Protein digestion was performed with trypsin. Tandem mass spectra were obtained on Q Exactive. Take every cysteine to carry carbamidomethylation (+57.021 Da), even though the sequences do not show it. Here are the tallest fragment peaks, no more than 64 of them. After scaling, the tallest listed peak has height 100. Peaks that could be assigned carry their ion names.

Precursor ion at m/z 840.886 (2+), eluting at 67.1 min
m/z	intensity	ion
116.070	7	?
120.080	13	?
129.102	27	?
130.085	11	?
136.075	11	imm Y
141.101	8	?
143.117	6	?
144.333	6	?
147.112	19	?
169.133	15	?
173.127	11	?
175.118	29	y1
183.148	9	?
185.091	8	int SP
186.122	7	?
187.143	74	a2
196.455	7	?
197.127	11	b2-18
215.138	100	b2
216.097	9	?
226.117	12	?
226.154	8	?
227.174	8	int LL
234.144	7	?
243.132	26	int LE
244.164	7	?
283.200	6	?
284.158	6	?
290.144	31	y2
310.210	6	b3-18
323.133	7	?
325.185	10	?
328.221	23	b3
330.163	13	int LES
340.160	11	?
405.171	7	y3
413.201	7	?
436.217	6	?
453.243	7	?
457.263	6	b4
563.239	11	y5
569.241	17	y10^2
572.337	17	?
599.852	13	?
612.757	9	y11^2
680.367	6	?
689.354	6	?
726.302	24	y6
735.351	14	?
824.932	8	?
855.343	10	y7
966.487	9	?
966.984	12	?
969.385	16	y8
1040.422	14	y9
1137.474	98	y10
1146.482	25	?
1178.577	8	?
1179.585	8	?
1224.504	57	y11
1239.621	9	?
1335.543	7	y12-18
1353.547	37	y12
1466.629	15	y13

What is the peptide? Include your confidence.
1. TLLESPANEYSADDR (prob. 99%)

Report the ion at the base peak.
The ion b2 accounts for m/z 215.138: the first 2 residues (TL), charge 1+.